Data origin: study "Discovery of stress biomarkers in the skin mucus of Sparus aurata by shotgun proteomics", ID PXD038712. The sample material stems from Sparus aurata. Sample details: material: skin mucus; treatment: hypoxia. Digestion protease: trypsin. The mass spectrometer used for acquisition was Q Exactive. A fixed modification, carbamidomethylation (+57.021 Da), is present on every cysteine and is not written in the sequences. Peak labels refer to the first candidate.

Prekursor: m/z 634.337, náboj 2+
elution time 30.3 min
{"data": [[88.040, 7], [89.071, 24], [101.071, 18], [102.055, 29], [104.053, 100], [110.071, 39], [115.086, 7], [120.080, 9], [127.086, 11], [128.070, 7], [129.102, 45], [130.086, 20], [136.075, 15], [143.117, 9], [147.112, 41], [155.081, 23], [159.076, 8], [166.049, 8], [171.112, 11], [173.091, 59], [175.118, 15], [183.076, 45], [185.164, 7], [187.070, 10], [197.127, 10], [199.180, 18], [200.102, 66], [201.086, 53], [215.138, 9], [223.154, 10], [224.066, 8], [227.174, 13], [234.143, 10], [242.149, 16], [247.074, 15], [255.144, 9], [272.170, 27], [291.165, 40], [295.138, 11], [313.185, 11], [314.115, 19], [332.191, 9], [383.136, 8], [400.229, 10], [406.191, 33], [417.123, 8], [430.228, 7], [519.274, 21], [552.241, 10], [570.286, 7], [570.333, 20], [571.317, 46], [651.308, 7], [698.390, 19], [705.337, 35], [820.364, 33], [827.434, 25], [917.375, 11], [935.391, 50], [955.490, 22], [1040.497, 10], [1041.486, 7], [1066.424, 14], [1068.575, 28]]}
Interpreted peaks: y1 at 175.118; y2 at 272.170; y3 at 400.229; y5 at 570.333; y6 at 698.390; y7 at 827.434; y8 at 955.490; y9 at 1068.575; b2 at 200.102; b3 at 313.185; b5 at 570.286; y2-NH3 at 255.144; b2-NH3 at 183.076; imm Q at 101.071; imm E at 102.055
First choice: AQLQEQGIQPR
Estimated probability: 0.90
Calculated mass: 1266.6680 Da; Share of listed intensity explained: 26%; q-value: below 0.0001; From protein: RNA binding motif protein 10 (RBM10, A0A671US86); Protein positions: 78-88; Taxon: Sparus aurata
Looks chimeric with: EAMDDGEIDGSK, charge 2, m/z 633.76; its peaks: y1 at 147.112; b2 at 201.086; y2 at 234.143; y3 at 291.165; y4 at 406.191; y5 at 519.274; y7 at 705.337; y8 at 820.364; y9 at 935.391; y10 at 1066.424